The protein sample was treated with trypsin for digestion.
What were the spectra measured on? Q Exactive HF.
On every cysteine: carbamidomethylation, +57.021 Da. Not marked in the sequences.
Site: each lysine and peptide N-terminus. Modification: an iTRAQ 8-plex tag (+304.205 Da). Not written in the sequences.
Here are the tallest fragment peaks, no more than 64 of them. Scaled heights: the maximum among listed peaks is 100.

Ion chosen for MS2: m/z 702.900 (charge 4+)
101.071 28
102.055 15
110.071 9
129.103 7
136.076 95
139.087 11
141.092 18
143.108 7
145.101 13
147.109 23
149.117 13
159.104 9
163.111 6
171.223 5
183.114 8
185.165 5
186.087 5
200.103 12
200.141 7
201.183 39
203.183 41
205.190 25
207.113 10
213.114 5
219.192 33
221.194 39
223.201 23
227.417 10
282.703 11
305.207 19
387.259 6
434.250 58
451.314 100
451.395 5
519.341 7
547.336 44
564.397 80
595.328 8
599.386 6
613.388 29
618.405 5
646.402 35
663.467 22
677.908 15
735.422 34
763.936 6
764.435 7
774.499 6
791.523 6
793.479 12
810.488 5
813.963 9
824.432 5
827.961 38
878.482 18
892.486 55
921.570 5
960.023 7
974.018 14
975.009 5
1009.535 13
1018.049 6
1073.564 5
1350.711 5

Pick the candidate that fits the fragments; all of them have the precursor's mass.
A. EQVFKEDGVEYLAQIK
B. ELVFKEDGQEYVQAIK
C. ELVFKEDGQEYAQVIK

It's C: ELVFKEDGQEYAQVIK. Totals of matched b and y ions: 4 for A, 14 for B and 18 for C.

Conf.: very strong
Labelled peaks:
101.071	imm(Q)
102.055	imm(E)
136.076	imm(Y)
186.087	GQ internal
200.103	AQ internal
282.703	y2++
434.250	b1+
451.314	y1+
519.341	a2+
547.336	b2+
564.397	y2+
613.388	b5++
618.405	a3+
646.402	b3+
663.467	y3+
677.908	b6++
735.422	b7++
763.936	b8++
764.435	b8++ isotope
774.499	y4-NH3+
791.523	y4+
793.479	b4+
827.961	b9++
892.486	b10++
974.018	b11++
1009.535	b12++
1073.564	b13++